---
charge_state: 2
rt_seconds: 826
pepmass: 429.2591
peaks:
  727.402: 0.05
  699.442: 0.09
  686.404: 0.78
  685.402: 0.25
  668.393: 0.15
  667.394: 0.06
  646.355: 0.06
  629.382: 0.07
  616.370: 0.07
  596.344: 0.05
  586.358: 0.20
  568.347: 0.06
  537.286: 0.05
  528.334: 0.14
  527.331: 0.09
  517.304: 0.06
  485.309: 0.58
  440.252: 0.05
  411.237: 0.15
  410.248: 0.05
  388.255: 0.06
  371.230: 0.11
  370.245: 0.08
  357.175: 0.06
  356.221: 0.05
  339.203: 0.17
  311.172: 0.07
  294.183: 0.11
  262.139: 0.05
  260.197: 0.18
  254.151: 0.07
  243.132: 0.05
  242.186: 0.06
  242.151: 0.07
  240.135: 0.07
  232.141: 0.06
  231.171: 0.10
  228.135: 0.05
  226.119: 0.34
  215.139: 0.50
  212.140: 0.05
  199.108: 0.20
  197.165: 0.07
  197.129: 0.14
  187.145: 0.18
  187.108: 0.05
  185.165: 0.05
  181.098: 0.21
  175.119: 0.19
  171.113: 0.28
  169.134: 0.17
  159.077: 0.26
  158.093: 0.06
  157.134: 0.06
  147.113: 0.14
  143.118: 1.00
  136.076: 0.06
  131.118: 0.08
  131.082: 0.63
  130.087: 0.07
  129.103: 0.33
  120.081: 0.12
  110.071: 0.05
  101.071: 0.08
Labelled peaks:
y1 147.113
y2 260.197
y3 388.255
y4 485.309
y5 586.358
y6 699.442
b2 159.077
y1-H2O 129.103
y1-NH3 130.087
y2-H2O 242.186
y3-H2O 370.245
y3-NH3 371.230
y5-H2O 568.347
b3-H2O 254.151
a2 131.082
internal-PQL 339.203
internal-LTPQ 440.252
Imm-Q 101.071
Peptide: SALTPQLK (0.98)
Mods: none; Formula: C38H68N10O12; Theoretical neutral mass: 856.5018 Da; Intensity explained: 32%; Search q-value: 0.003; Neutral mass: 856.504 Da; Cleavage: one end was not made by the enzyme; Residues whose order the peaks leave open: S1-A2

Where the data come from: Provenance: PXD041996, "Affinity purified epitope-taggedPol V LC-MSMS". The analysed material came from Arabidopsis thaliana. Recorded for this sample: strain: T87 cell line; material: cultured cells; genotype: stably expressing 3xFLAG-10xHis-NRPE1 and GFP; extract: anti-FLAG affinity purified Pol V complex; medium: JPL3 medium. Proteins were digested with trypsin. Acquisition: HCD on Q Exactive.